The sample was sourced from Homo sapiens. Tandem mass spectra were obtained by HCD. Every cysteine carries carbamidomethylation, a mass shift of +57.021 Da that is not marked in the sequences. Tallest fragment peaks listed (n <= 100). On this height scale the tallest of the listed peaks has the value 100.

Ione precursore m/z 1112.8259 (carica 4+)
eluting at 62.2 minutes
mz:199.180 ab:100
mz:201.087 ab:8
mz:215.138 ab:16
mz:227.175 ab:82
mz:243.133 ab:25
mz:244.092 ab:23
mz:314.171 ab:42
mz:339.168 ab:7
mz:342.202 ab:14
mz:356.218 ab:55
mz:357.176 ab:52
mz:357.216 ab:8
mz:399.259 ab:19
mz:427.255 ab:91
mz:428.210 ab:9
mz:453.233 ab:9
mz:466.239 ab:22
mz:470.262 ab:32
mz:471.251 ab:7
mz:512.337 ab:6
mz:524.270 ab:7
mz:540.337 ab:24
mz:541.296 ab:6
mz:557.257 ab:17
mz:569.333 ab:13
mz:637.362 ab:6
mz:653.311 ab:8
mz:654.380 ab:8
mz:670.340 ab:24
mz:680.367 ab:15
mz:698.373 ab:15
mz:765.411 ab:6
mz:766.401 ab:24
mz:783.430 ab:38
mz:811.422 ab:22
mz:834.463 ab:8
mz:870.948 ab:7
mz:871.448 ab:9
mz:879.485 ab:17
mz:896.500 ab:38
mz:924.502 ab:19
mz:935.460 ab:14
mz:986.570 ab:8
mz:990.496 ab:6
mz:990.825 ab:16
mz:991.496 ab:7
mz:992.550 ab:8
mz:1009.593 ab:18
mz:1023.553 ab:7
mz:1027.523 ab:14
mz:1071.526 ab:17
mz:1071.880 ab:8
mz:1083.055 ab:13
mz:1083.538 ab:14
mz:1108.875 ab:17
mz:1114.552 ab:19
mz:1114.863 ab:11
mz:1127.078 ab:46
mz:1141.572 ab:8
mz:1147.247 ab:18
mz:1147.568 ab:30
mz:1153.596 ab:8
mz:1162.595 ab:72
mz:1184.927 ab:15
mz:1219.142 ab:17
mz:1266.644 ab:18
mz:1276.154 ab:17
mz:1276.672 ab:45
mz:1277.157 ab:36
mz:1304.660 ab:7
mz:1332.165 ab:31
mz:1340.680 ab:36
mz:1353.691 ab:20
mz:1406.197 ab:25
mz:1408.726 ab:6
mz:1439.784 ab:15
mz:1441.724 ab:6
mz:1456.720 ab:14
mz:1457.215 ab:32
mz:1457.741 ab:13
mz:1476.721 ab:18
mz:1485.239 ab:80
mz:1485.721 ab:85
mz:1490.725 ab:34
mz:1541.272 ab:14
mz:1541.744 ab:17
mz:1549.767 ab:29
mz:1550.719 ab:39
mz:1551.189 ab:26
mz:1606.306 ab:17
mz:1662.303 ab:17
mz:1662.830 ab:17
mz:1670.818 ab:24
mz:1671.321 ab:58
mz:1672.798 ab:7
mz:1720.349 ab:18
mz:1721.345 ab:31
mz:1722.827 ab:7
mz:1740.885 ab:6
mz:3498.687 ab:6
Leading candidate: IIEAINELLVELEGTMENIAAQALEHIHSNEVIMTIGFSR, 99%
Modifications: none; Calculated monoisotopic mass: 4447.2767 Da; Matched intensity: 71%; Cleavages seen: 30 of 39; From protein: Translation initiation factor eIF2B subunit beta (EIF2B2, P49770); Position in protein: 133-172; Protein's organism: Homo sapiens; Neutral mass: 4447.274 Da; Residues the ladder does not order: A21-Q22, A23-L24, H26-I27, N30-E31, T35-I36, G37-R40
Matched peaks: 199.18 [a_2]; 201.09 [internal-EA]; 215.14 [internal-TI]; 227.18 [b_2]; 243.13 [internal-IE]; 244.09 [internal-NE]; 314.17 [internal-IEA]; 339.17 [internal-INE-H2O]; 342.20 [internal-LVE]; 356.22 [b_3]; 357.18 [internal-INE]; 399.26 [a_4]; 427.26 [b_4]; 466.24 [y_4]; 470.26 [internal-INEL]; 540.34 [b_5]; 637.36 [b_6-NH3]; 654.38 [b_6]; 680.37 [y_6]; 765.41 [b_7-H2O]; 766.40 [b_7-NH3]; 783.43 [b_7]; 811.42 [y_7]; 870.95 [y_15++]; 871.45 [y_15++ isotope]; 879.49 [b_8-NH3]; 896.50 [b_8]; 924.50 [y_8]; 935.46 [y_16++]; 990.50 [y_27+++]; 990.83 [y_27+++ isotope]; 992.55 [b_9-NH3]; 1009.59 [b_9]; 1023.55 [y_9]; 1027.52 [y_18++]; 1083.06 [y_19-NH3++]; 1127.08 [y_20++]; 1147.25 [y_31+++]; 1153.60 [y_21-H2O++]; 1162.60 [y_21++]; 1184.93 [y_32+++]; 1219.14 [y_22++]; 1266.64 [y_11]; 1276.15 [y_23++]; 1332.17 [y_24-NH3++]; 1340.68 [y_24++]; 1353.69 [y_12]; 1406.20 [y_25++]; 1456.72 [y_26++]; 1457.22 [y_26++ isotope]; 1476.72 [y_27-NH3++]; 1485.24 [y_27++]; 1490.73 [y_13]; 1541.27 [y_28-NH3++]; 1549.77 [y_28++]; 1606.31 [y_29++]; 1662.30 [y_30-NH3++]; 1670.82 [y_30++]; 1671.32 [y_30++ isotope]; 1720.35 [y_31++]; 1740.89 [y_15]